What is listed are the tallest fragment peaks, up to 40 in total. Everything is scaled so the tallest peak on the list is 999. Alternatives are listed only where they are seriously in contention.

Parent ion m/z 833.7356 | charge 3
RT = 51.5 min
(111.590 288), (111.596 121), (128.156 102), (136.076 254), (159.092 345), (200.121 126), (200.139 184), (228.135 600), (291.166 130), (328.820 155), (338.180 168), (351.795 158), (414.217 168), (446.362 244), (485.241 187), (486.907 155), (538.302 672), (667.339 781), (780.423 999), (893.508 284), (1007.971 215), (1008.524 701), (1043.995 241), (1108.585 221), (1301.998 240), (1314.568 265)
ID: INWAMEDKQEM(+15.99)VDIIETVYR (prob. 70%); INWAM(+15.99)EDKQEMVDIIETVYR (prob. 20%)
Same sequence; the site is what is uncertain.
Protein match: Thioredoxin-like protein 4A (TXNL4A, P83876); Species: Homo sapiens
Peak labels (first sequence): Y immonium 136.076 | W immonium 159.092 | a(2) 200.139 | b(2) 228.135 | y(2) 338.180 | b(3) 414.217 | b(4) 485.241 | y(4) 538.302 | y(5) 667.339 | y(6) 780.423 | y(7) 893.508 | y(16)^2+ 1007.971 | y(8) 1008.524

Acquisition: organism=Homo sapiens. The peptides come from proteins digested with trypsin. The experiment used HCD for fragmentation.